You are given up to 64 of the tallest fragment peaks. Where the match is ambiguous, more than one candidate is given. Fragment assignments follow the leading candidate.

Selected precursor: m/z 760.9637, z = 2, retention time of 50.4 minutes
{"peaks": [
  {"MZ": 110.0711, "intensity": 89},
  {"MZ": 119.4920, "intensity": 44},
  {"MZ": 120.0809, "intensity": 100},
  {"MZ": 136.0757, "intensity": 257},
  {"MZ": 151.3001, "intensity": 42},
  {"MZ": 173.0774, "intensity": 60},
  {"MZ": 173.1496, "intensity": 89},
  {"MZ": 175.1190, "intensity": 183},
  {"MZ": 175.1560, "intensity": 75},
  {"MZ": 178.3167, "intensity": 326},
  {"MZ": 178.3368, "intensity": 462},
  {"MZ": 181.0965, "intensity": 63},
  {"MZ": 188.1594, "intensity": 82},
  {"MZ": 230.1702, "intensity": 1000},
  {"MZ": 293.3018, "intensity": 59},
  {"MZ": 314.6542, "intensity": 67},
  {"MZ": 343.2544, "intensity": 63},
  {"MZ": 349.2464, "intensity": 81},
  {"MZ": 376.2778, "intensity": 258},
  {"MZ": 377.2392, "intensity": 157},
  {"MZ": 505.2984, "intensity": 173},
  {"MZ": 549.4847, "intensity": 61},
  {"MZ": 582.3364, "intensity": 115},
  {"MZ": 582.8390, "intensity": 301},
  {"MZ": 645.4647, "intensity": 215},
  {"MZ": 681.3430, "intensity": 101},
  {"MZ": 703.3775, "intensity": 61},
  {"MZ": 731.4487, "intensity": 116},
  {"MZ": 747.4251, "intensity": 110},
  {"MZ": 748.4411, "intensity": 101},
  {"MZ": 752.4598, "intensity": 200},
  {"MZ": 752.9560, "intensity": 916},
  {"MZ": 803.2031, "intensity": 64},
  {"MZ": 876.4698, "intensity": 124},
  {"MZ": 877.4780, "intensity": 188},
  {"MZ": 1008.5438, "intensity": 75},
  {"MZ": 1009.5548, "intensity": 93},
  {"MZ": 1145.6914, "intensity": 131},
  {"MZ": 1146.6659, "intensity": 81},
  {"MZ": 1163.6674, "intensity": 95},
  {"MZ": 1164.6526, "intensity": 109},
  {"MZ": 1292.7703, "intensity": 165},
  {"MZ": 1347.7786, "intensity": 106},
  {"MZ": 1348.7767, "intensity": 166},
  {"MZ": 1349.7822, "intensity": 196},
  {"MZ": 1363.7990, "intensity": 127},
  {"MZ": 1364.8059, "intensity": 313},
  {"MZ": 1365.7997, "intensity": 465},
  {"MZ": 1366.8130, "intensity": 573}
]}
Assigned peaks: Imm-F 120.0809 | cleaved tag 230.1702 | a1 349.2464 | y1 376.2778 | b1 377.2392 | b2 505.2984 | y3 645.4647 | b4 747.4251 | prec-NH3++ 752.4598 | b5 876.4698
Putative peptide: [TMT6plex]-FQLEELRK[TMT6plex]
Match probability: 95%
Modifications: a TMT 6/10/11-plex tag on the N-terminus and a TMT 6/10/11-plex tag on K8 | Elemental formula: C64[13C]8H119N15[15N]2O18 | Calculated mass: 1519.9128 Da | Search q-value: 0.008 | Source protein: Ataxin-2-like protein (ATXN2L, Q8WWM7) | Protein's organism: Homo sapiens | Neutral mass: 1519.913 Da | Order not shown by the fragments: L3-E4, L6-R7

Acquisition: This one is from Homo sapiens. Recorded for this sample: material: cultured cells. Proteins were digested with trypsin. Measured on Orbitrap Fusion Lumos (HCD).